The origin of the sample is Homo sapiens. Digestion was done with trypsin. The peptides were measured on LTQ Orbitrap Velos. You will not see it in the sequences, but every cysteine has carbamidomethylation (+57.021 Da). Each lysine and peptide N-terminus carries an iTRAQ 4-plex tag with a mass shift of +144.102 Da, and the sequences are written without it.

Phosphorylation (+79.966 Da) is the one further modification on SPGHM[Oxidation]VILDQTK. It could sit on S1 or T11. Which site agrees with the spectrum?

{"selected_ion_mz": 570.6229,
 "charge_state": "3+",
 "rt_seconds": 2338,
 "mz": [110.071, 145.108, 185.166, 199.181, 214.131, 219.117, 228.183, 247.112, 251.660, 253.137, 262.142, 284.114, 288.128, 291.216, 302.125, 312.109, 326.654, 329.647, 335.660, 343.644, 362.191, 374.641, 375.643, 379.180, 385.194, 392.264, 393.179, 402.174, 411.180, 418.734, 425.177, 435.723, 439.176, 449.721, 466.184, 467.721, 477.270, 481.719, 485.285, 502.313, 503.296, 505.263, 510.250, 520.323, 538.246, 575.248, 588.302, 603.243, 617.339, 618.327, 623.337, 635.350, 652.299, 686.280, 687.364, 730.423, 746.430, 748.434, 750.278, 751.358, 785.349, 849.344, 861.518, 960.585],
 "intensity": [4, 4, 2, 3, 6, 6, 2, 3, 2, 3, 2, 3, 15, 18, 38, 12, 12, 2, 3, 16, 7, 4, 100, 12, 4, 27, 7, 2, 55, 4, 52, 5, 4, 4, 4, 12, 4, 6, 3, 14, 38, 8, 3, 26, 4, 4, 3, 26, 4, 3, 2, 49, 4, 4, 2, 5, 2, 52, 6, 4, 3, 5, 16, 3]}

Assigned site S1: S[Phospho]PGHM[Oxidation]VILDQTK. S1 fits b5++ at 375.643, b6++ at 425.177 and y5+ at 748.434; the alternative, T11, fails to.

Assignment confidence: confident
Fragment assignments: {"H immonium": 110.071, "tag ion": 145.108, "M[Oxidation]V-CO internal": 219.117, "M[Oxidation]V internal": 247.112, "y3-H2O++": 251.660, "b4-H3PO4++": 253.137, "a1+": 284.114, "y1+": 291.216, "b4++": 302.125, "b1+": 312.109, "b5-H3PO4++": 326.654, "b5++": 375.643, "y2+": 392.264, "b6++": 425.177, "PGHM[Oxidation] internal": 439.176, "b3+": 466.184, "b7++": 481.719, "y3-H2O+": 502.313, "y3-NH3+": 503.296, "b4-H3PO4+": 505.263, "y3+": 520.323, "PGHM[Oxidation]V internal": 538.246, "a4+": 575.248, "b4+": 603.243, "y4-H2O+": 617.339, "y4-NH3+": 618.327, "y4+": 635.350, "b5-H3PO4+": 652.299, "b5-CH4SO+": 686.280, "y5-H2O+": 730.423, "y5+": 748.434, "b5+": 750.278, "b6-CH4SO+": 785.349, "b6+": 849.344, "y6+": 861.518, "y7+": 960.585}